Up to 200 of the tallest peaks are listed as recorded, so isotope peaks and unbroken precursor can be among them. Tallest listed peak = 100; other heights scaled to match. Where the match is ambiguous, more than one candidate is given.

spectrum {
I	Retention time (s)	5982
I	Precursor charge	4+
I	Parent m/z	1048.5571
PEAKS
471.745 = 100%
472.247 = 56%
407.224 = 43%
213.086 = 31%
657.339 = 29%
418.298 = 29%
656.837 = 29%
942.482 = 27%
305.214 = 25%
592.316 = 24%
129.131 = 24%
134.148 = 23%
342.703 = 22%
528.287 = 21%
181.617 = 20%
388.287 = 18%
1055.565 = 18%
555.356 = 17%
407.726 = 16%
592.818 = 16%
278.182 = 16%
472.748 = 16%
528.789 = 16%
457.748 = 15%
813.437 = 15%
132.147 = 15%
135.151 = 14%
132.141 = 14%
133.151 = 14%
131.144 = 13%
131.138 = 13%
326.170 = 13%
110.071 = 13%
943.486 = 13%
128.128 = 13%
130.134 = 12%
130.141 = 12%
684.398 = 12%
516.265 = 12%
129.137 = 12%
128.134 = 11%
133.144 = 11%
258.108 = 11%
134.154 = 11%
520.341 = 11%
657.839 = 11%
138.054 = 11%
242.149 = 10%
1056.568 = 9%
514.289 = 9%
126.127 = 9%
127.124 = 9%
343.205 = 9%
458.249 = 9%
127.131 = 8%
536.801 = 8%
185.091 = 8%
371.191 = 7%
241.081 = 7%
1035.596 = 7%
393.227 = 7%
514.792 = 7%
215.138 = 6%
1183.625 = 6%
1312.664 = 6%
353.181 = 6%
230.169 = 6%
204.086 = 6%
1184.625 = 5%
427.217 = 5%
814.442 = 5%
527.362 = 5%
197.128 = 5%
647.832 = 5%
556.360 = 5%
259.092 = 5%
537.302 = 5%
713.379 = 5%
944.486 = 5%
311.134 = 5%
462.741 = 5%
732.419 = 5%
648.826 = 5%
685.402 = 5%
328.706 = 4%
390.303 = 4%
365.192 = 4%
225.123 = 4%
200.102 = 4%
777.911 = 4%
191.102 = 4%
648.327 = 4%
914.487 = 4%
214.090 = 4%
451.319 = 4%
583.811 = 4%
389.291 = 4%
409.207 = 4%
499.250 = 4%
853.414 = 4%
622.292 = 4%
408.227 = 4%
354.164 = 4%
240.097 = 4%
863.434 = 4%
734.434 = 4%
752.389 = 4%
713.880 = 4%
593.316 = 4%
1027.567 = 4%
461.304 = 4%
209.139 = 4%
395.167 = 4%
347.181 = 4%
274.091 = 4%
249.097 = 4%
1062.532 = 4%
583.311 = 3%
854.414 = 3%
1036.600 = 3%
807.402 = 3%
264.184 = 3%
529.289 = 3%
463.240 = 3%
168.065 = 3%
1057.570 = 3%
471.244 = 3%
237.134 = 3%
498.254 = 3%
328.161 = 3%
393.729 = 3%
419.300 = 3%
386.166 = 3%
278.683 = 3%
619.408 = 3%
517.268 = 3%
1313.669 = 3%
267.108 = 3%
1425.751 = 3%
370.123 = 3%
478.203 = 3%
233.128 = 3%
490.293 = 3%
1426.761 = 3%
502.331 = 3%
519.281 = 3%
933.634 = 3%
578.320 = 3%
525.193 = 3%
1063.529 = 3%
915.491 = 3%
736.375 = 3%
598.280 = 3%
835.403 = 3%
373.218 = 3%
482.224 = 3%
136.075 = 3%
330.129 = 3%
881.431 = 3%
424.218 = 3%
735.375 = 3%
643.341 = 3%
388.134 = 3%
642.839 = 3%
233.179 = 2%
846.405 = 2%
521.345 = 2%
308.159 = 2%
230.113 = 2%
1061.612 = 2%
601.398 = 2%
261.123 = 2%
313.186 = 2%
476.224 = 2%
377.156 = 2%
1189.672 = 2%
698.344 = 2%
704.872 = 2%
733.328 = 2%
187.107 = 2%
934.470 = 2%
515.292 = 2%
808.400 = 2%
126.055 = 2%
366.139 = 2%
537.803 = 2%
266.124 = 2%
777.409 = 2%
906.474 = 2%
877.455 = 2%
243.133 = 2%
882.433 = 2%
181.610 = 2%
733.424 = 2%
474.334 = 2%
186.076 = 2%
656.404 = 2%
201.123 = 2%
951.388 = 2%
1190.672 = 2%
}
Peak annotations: Imm-H (110.071) | reporter ion (126.127) | reporter ion (127.124) | reporter ion (127.131) | reporter ion (128.128) | reporter ion (128.134) | reporter ion (129.131) | reporter ion (129.137) | reporter ion (130.134) | reporter ion (130.141) | reporter ion (131.138) | reporter ion (131.144) | reporter ion (132.141) | reporter ion (132.147) | reporter ion (133.144) | reporter ion (133.151) | reporter ion (134.148) | reporter ion (134.154) | reporter ion (135.151) | int PD-CO (185.091) | int VS (187.107) | y2 (191.102) | int LT-H2O (197.128) | int QA (200.102) | int HV-CO (209.139) | int PD (213.086) | int PD isotope (214.090) | int LT (215.138) | int EI-H2O (225.123) | int QE-CO (230.113) | int HV (237.134) | int QE-H2O (240.097) | int EE-H2O (241.081) | int IQ (242.149) | int EI (243.133) | int HE-H2O (249.097) | int QE (258.108) | int EE (259.092) | int QH (266.124) | int HE (267.108) | b2^2 (278.182) | b2^2 isotope (278.683) | tag ion (305.214) | int LQA (313.186) | int PDL (326.170) | int QAQ (328.161) | int DVD (330.129) | b3^2 (342.703) | b3^2 isotope (343.205) | int EIQ-H2O (353.181) | int QHV (365.192) | int EEE-H2O (370.123) | int EIQ (371.191) | int EQH-H2O (377.156) | int QEQ (386.166) | int EEE (388.134) | a1 (390.303) | int EQH (395.167) | b4^2 (407.224) | b4^2 isotope (407.726) | b4^2 2nd isotope (408.227) | b1 (418.298) | b1 isotope (419.300) | int PDLT (427.217) | b5-H2O^2 (462.741) | b5-H2O^2 isotope (463.240) | b5^2 (471.745) | b5^2 isotope (472.247) | b5^2 2nd isotope (472.748) | y5-H2O (498.254) | int QELQ (499.250) | int SK(tmtpro)-H2O (502.331) | y5 (516.265) | y5 isotope (517.268) | b6-H2O^2 (519.281) | int SK(tmtpro) (520.341) | int SK(tmtpro) isotope (521.345) | int HEEE (525.193) | a2 (527.362) | b6^2 (528.287) | b6^2 isotope (528.789) | b6^2 2nd isotope (529.289) | b2 (555.356) | b2 isotope (556.360) | b7-H2O^2 (583.311) | b7-H2O^2 isotope (583.811) | b7^2 (592.316) | b7^2 isotope (592.818) | b7^2 2nd isotope (593.316) | int VSK(tmtpro)-H2O (601.398) | int VSK(tmtpro) (619.408) | b8-H2O^2 (647.832) | a3 (656.404) | b8^2 (656.837) | b8^2 isotope (657.339) | b8^2 2nd isotope (657.839) | b3 (684.398) | b3 isotope (685.402) | b9-NH3^2 (704.872) | b9^2 (713.379) | b9^2 isotope (713.880) | int SK(tmtpro)PD (732.419) | int SK(tmtpro)PD isotope (733.424) | int DVSK(tmtpro) (734.434) | b10^2 (777.409) | b4 (813.437) | b4 isotope (814.442) | a5 (914.487) | a5 isotope (915.491) | b5 (942.482) | b5 isotope (943.486) | b5 2nd isotope (944.486) | a6 (1027.567) | y7 (1035.596) | y7 isotope (1036.600) | b6 (1055.565) | b6 isotope (1056.568) | b6 2nd isotope (1057.570) | b7 (1183.625) | b7 isotope (1184.625) | b8 (1312.664) | b8 isotope (1313.669) | b9 (1425.751) | b9 isotope (1426.761)
Suggested sequence: (tmtpro)-LHEEEIQELQAQIQEQHVQIDVDVSK(tmtpro)PDLTA (prob. 0.90)
Mods: a TMTpro tag on the N-terminus and a TMTpro tag on K26
Precursor error: +0.0 ppm
Bonds covered: 13 of 30
Taxon: Homo sapiens
Neutral mass: 4190.199 Da
Cleavage: one end was not made by the enzyme
Order taken from the database: A11-V24, S25-K26, P27-L29, T30-A31

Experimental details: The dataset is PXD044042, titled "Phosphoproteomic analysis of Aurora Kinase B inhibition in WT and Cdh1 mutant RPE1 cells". The analysed material came from Homo sapiens. Experimental condition: strain: RPE1; material: cells; tmt mix: wild type and Cdh1 mutant, barasertib and untreated. The sample was digested using trypsin. Measured on Orbitrap Eclipse (HCD).